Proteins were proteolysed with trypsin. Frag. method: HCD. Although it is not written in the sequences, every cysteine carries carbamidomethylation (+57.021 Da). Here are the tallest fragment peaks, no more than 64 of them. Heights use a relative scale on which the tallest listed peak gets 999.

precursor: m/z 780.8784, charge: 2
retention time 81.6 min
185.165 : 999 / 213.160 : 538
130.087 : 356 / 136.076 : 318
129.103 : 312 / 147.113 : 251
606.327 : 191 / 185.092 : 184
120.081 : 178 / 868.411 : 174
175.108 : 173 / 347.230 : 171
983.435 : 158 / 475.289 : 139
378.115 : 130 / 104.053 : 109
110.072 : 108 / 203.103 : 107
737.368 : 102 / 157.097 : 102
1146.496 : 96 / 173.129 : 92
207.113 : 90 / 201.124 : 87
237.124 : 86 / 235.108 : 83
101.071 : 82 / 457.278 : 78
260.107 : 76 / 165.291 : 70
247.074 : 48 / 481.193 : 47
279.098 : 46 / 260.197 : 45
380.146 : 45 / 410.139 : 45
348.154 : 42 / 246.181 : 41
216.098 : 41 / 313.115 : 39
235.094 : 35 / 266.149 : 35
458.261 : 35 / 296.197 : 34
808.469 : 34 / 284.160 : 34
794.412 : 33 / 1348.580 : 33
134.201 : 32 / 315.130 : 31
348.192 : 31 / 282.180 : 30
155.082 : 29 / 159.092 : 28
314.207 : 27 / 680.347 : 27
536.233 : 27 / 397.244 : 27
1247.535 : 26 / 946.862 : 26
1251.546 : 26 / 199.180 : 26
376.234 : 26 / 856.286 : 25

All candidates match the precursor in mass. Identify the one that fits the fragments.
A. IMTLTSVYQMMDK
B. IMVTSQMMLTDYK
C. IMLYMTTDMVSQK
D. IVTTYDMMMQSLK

IVTTYDMMMQSLK, option D. Match counts for b and y ions: 1 for A, 1 for B, 1 for C and 13 for D.

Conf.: 99%
Annotation:
101.071 → imm Q
104.053 → imm M
129.103 → y1-H2O
130.087 → y1-NH3
136.076 → imm Y
147.113 → y1
173.129 → int VT-CO
175.108 → int TT-CO
185.092 → int TT-H2O
185.165 → a2
201.124 → int VT
203.103 → int TT
213.160 → b2
216.098 → int QS
247.074 → int DM
260.107 → int MQ
260.197 → y2
279.098 → int YD
296.197 → b3-H2O
314.207 → b3
347.230 → y3
378.115 → int DMM
380.146 → int TYD
397.244 → b4-H2O
410.139 → int YDM
457.278 → y4-H2O
458.261 → y4-NH3
475.289 → y4
481.193 → int TTYD
606.327 → y5
737.368 → y6
868.411 → y7
983.435 → y8
1146.496 → y9
1247.535 → y10
1348.580 → y11